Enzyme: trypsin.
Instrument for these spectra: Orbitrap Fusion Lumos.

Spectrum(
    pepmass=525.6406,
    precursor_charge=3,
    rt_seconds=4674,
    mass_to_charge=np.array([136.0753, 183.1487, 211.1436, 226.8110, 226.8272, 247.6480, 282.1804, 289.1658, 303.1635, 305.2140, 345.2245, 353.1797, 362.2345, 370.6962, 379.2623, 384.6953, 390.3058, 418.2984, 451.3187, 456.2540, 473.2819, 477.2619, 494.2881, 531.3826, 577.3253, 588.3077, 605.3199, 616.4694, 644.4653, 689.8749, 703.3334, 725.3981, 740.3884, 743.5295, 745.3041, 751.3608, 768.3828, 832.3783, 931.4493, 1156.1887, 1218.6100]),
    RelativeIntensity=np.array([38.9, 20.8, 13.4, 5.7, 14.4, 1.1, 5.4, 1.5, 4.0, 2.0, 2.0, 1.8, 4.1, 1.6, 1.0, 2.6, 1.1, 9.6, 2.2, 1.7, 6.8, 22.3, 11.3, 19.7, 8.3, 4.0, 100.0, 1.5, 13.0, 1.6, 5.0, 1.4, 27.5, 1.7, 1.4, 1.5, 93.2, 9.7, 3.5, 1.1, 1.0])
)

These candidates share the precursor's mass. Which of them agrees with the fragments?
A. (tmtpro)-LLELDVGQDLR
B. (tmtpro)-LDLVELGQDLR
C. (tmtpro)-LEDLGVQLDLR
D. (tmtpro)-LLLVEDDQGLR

D = (tmtpro)-LLLVEDDQGLR. b and y ions with a match: 3 for A, 2 for B, 1 for C and 10 for D.

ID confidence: 0.99
Annotated peaks: {"b2": 531.3826, "b3": 644.4653, "y7": 832.3783, "b1": 418.2984, "y4": 473.2819, "y6": 703.3334, "y5": 588.3077, "y8": 931.4493, "y3": 345.2245, "tag ion": 305.2140, "b4": 743.5295, "y4-17": 456.2540, "a3": 616.4694, "a1": 390.3058}